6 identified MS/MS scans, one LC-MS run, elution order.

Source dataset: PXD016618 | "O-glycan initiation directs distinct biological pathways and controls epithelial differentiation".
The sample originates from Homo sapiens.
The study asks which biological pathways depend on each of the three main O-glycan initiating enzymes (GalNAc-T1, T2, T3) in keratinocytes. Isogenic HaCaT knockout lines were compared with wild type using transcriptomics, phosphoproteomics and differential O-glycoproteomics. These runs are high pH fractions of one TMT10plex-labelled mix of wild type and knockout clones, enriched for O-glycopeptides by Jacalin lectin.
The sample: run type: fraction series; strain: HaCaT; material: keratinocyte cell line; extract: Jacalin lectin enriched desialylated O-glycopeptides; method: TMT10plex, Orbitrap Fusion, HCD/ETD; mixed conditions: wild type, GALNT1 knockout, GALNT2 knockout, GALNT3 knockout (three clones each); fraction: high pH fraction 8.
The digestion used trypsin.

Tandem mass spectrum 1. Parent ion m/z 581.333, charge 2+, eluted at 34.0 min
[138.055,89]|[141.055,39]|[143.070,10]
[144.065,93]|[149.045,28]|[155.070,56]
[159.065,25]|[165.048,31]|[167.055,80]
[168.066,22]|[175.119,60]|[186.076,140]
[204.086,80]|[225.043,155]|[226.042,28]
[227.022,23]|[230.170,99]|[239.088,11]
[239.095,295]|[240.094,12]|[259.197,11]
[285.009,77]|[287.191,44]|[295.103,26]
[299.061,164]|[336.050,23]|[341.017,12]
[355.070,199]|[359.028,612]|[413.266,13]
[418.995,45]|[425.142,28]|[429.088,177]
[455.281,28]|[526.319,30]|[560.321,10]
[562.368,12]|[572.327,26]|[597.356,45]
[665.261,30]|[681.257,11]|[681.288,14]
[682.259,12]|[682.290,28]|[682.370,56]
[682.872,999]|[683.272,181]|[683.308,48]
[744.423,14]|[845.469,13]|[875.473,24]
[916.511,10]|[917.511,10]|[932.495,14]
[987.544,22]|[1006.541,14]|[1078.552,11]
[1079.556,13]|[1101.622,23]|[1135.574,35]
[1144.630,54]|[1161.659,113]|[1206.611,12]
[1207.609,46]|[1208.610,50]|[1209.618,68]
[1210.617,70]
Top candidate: (tmt)-GPAAAFTAAR
Probability: 90%
Explained intensity: 11%; Order taken from the database: P2-A3
Ion assignments: 1161.659 -> parent; 230.170 -> whole tag; 175.119 -> y1; 597.356 -> b5; 287.191 -> b1; 526.319 -> b4; 455.281 -> b3; 572.327 -> parent-H2O²⁺; 875.473 -> y9; 987.544 -> b9; 744.423 -> b6; 845.469 -> b7; 259.197 -> a1; 917.511 -> b8 isotope; 916.511 -> b8

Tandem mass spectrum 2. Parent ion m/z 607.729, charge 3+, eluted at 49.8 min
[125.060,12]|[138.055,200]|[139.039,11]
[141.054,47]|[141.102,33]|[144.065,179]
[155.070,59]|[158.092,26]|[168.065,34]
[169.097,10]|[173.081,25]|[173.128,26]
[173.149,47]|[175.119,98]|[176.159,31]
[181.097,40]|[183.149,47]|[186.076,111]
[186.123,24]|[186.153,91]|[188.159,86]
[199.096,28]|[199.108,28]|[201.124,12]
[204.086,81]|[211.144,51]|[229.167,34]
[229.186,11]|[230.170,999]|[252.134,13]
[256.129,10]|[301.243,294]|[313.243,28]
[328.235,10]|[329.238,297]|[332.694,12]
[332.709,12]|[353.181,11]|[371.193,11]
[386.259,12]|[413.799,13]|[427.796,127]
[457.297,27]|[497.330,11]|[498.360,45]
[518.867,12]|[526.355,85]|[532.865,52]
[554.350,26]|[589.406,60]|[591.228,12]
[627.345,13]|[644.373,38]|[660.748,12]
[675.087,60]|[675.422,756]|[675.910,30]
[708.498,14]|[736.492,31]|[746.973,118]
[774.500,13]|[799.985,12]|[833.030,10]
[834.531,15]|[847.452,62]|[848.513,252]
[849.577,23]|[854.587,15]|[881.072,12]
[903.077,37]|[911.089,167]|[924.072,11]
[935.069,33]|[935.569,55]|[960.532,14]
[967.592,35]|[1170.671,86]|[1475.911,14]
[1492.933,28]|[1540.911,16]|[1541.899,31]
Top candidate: (tmt)-VPAK(tmt)PILPTATVR
Probability: 98%
Explained intensity: 45%; Order taken from the database: P2-A3, P5-I6, P8-T11
Ion assignments: 230.170 -> whole tag; 329.238 -> b1; 301.243 -> a1; 911.089 -> parent²⁺; 427.796 -> b4²⁺; 746.973 -> y12²⁺; 175.119 -> y1; 526.355 -> internal PAK(tmt); 589.406 -> b7²⁺; 532.865 -> b6²⁺; 644.373 -> y6; 967.592 -> y9; 736.492 -> internal PAK(tmt)PI; 1492.933 -> y12; 158.092 -> y1-NH3; 849.577 -> internal PAK(tmt)PIL; 854.587 -> b4; 1475.911 -> y12-NH3; 774.500 -> b11²⁺; 627.345 -> y6-NH3; 497.330 -> b3; 371.193 -> internal PTAT

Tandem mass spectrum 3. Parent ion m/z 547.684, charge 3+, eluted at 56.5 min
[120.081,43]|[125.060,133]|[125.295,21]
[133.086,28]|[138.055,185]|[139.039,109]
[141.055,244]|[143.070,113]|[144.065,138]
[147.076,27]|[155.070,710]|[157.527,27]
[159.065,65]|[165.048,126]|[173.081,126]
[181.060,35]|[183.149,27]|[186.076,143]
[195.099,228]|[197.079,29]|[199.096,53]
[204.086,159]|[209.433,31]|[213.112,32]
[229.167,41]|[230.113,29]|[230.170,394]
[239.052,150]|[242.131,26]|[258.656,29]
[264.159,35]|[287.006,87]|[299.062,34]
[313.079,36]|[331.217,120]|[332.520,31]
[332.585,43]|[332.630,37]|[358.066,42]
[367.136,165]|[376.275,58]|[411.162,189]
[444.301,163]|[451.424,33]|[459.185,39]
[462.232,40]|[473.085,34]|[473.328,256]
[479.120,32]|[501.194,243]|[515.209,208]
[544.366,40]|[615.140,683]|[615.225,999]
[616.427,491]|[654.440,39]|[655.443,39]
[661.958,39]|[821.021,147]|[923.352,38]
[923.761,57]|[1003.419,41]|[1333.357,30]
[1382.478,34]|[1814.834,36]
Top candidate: (tmt)-TLPILTTQAPK(tmt)
Probability: 90%
Explained intensity: 15%; Order taken from the database: P3-I4, L5-Q8
Ion assignments: 230.170 -> whole tag; 473.328 -> y2; 444.301 -> b2; 821.021 -> parent²⁺; 331.217 -> b1; 376.275 -> y1; 544.366 -> y3; 654.440 -> b4

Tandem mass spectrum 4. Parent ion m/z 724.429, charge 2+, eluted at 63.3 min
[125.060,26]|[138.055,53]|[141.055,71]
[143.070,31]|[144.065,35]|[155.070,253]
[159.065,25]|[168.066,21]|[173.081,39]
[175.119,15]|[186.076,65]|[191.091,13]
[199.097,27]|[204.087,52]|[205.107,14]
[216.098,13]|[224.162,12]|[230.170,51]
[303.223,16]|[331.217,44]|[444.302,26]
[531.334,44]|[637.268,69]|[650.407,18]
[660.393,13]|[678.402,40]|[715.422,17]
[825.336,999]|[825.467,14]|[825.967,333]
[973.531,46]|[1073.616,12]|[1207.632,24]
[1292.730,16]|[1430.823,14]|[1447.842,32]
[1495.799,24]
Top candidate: (tmt)-TLSFPQLGVTR
Probability: 90%
Explained intensity: 13%; Order taken from the database: P5-G8, V9-T10
Ion assignments: 230.170 -> whole tag; 531.334 -> b3; 331.217 -> b1; 678.402 -> b4; 1447.842 -> parent; 444.302 -> b2; 650.407 -> a4; 715.422 -> parent-H2O²⁺; 303.223 -> a1; 175.119 -> y1; 660.393 -> b4-H2O; 1073.616 -> b8

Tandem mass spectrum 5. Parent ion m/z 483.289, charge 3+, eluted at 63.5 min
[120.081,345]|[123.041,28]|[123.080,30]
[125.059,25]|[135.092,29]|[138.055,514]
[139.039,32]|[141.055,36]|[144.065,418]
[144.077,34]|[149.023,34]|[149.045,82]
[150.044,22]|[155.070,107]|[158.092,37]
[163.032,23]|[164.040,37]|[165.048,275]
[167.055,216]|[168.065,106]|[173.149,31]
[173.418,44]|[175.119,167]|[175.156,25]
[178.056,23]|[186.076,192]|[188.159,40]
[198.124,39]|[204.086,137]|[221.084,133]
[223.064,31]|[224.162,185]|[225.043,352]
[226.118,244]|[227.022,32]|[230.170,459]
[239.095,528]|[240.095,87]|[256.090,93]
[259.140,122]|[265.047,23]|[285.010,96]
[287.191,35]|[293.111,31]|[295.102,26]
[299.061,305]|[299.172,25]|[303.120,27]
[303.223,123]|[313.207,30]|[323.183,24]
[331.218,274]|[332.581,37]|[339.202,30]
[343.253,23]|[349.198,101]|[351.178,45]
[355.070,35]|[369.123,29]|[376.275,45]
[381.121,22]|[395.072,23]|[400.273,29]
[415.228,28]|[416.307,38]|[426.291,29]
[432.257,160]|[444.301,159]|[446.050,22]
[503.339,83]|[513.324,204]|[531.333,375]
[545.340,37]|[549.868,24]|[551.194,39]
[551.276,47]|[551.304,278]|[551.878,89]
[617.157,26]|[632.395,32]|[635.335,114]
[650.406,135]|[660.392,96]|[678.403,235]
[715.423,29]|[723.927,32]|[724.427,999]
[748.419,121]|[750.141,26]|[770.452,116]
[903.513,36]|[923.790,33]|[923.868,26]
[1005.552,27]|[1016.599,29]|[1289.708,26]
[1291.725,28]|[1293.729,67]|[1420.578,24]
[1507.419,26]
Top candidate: (tmt)-TLSFPQLGVTR
Probability: 99%
Explained intensity: 40%; Order taken from the database: P5-Q6, G8-T10
Ion assignments: 724.427 -> parent²⁺; 230.170 -> whole tag; 531.333 -> b3; 120.081 -> immonium F; 331.218 -> b1; 678.403 -> b4; 513.324 -> b3-H2O; 175.119 -> y1; 432.257 -> y4; 444.301 -> b2; 650.406 -> a4; 303.223 -> a1; 259.140 -> y2-NH3; 770.452 -> y7; 660.392 -> b4-H2O; 503.339 -> a3; 416.307 -> a2; 158.092 -> y1-NH3; 545.340 -> y5; 903.513 -> b6; 339.202 -> internal PQL; 1016.599 -> b7; 426.291 -> b2-H2O; 415.228 -> y4-NH3; 299.172 -> internal QLG

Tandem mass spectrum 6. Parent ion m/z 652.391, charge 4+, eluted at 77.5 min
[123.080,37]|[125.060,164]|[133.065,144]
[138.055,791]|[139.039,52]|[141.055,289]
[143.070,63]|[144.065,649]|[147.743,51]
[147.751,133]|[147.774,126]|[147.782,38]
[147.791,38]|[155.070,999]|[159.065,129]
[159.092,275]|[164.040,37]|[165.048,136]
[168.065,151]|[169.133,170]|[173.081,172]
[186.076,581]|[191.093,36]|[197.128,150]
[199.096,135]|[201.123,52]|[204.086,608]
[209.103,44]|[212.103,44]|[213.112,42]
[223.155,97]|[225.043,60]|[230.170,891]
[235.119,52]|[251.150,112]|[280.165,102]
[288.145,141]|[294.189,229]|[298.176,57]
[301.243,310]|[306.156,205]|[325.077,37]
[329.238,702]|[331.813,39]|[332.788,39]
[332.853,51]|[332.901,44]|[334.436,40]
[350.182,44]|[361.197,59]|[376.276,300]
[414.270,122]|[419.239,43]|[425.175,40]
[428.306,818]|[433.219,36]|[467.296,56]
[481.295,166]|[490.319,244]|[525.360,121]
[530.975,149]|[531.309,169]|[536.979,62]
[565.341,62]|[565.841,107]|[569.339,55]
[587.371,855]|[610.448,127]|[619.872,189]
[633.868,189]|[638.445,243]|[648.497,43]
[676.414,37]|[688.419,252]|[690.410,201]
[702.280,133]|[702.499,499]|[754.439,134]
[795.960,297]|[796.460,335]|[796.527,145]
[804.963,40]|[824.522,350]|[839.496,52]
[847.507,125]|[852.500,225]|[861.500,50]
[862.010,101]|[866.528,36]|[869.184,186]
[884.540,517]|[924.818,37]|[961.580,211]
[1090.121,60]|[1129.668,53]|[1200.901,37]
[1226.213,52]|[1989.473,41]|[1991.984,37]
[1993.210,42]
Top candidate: (tmt)-VVPLWHPAHLQTLPVTPNK(tmt) picked at isotope +1
Probability: 90%
Explained intensity: 54%; Order taken from the database: P7-A8, P14-V15
Ion assignments: 230.170 -> whole tag; 587.371 -> y3; 428.306 -> b2; 329.238 -> b1; 884.540 -> y6; 824.522 -> b5; 796.460 -> b12-H2O²⁺ isotope; 301.243 -> a1; 376.276 -> y1; 795.960 -> b12-H2O²⁺; 159.092 -> immonium W; 688.419 -> y4; 490.319 -> y2; 638.445 -> b4; 294.189 -> y3²⁺; 852.500 -> b13-H2O²⁺; 961.580 -> b6; 306.156 -> internal HPA; 690.410 -> b10²⁺; 633.868 -> b9²⁺; 869.184 -> parent³⁺; 169.133 -> internal VP-CO; 481.295 -> b6²⁺; 197.128 -> internal VP; 796.527 -> a5; 754.439 -> b11²⁺; 610.448 -> a4; 525.360 -> b3; 251.150 -> internal HL; 565.841 -> b8²⁺ isotope; 280.165 -> internal PVT-H2O; 223.155 -> internal HL-CO; 536.979 -> b12³⁺; 565.341 -> b8²⁺; 298.176 -> internal PVT; 1129.668 -> b8; 201.123 -> internal VT; 235.119 -> internal HP; 861.500 -> b13²⁺; 209.103 -> internal AH; 212.103 -> internal PN; 419.239 -> internal PAHL; 804.963 -> b12²⁺; 866.528 -> y6-H2O